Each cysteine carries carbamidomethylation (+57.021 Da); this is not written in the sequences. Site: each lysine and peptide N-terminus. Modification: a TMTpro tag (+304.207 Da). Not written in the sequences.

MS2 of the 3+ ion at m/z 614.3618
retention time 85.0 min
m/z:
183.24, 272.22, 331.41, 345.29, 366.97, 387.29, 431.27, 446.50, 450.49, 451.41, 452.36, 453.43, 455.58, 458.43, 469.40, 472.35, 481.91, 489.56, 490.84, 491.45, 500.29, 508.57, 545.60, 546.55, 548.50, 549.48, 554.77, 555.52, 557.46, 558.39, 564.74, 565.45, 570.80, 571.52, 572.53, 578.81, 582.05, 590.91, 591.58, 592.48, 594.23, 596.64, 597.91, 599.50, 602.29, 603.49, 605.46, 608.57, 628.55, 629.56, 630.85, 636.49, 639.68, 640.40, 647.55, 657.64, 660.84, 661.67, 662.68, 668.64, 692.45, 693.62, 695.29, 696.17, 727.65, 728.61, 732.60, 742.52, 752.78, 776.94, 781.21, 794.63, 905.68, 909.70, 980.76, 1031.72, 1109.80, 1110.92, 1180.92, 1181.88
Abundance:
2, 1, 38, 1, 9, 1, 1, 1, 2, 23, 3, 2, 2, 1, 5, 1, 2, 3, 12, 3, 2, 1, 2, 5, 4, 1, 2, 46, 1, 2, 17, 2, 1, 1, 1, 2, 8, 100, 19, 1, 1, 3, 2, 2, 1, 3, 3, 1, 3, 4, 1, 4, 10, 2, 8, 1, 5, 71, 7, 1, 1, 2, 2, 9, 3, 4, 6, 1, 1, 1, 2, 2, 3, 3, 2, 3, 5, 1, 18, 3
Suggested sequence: ALFGTDAEAPIK
ID confidence: firm
Formula: C72[13C]14H139N15[15N]4O24; Mass error: +2.4 ppm; Intensity explained: 75%; Bonds covered: 9 of 11; From protein: E3 ubiquitin-protein ligase RNF144B (RNF144B, Q7Z419); Location: 180-191; Taxon: Homo sapiens; Neutral mass: 1840.064 Da; Order not shown by the fragments: A1-L2, G4-T5
Fragment ions:
- 590.91: b_9++
- 661.67: y_3
- 555.52: b_8++
- 331.41: y_3++
- 451.41: y_1
- 1180.92: b_9
- 564.74: y_2
- 490.84: b_7++
- 639.68: b_10++
- 696.17: b_11++
- 366.97: y_4++
- 582.05: b_9-H2O++
- 662.68: y_3 isotope
- 732.60: y_4
- 1109.80: b_8
- 636.49: b_3
- 1181.88: b_9 isotope
- 489.56: b_2
- 909.70: b_6
- 452.36: y_1 isotope
- 603.49: y_9++
- 794.63: b_5
- 481.91: b_7-H2O++
- 1110.92: b_8 isotope

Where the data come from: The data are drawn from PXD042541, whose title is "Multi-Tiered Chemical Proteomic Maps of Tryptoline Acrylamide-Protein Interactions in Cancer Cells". Sample organism: Homo sapiens. Conditions of this sample: strain: Ramos; material: cells. Protease used: trypsin. Spectra were acquired by CID fragmentation. Fragment tolerance: 0.5 m/z.